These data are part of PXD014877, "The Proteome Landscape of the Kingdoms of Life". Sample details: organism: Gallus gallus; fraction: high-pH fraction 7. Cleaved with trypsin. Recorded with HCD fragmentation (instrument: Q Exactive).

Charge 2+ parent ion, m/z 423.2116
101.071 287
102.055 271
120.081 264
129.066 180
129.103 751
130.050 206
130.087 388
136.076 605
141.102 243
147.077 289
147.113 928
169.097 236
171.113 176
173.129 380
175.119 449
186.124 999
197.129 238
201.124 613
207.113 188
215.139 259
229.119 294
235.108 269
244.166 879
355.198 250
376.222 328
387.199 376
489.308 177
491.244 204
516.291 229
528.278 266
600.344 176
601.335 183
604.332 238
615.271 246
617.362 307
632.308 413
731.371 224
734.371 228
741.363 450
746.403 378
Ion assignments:
ion	m/z
a(2)	186.124
y(1)	147.113
y(2)	244.166
y(1)-H2O	129.103
y(5)	632.308
y(1)-NH3	130.087
Q immonium	101.071
E immonium	102.055
y(3)-H2O	355.198
y(5)-NH3	615.271
y(6)	731.371
Candidate: NVQMEPK
Confidence in the match: very high, 98%
Modifications: none; Calculated mass: 844.4113 Da; Explained intensity: 40%; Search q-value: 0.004; Neutral mass: 844.409 Da